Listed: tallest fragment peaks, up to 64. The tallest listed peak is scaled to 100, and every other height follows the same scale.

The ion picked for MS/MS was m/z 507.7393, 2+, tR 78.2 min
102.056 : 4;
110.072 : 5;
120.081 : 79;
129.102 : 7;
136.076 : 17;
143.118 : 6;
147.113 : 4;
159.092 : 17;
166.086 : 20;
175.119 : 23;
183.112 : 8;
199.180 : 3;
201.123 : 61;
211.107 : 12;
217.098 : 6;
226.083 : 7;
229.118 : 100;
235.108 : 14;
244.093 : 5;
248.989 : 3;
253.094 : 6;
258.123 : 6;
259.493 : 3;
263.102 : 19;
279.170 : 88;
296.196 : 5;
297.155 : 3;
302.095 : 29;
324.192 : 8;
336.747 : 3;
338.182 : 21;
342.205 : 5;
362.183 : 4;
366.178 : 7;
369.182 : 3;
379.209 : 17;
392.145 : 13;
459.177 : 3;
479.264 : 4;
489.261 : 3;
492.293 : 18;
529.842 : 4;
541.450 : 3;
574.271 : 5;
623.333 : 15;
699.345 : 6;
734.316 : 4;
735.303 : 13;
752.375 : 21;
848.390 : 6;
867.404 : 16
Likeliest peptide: FDEMIFGR (firm)
Mods: none; Elemental formula: C46H67N11O13S; Calculated monoisotopic mass: 1013.4641 Da; Error: -0.0 ppm; Explained intensity: 32%; Backbone bonds with an ion: 6 of 7; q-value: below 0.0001; Neutral mass: 1013.464 Da; Stretches of unproven order: F6-G7
Fragment ions: 102.056 -> imm. E, 120.081 -> imm. F, 175.119 -> y1, 235.108 -> a2, 263.102 -> b2, 362.183 -> y3-NH3, 379.209 -> y3, 392.145 -> b3, 492.293 -> y4, 623.333 -> y5, 752.375 -> y6, 867.404 -> y7

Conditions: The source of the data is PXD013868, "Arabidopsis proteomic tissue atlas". The sample is from Arabidopsis thaliana. Experimental condition: strain: Columbia-0; genotype: wild type. The digest was prepared with trypsin. Note that the data were acquired on Q Exactive HF with HCD fragmentation.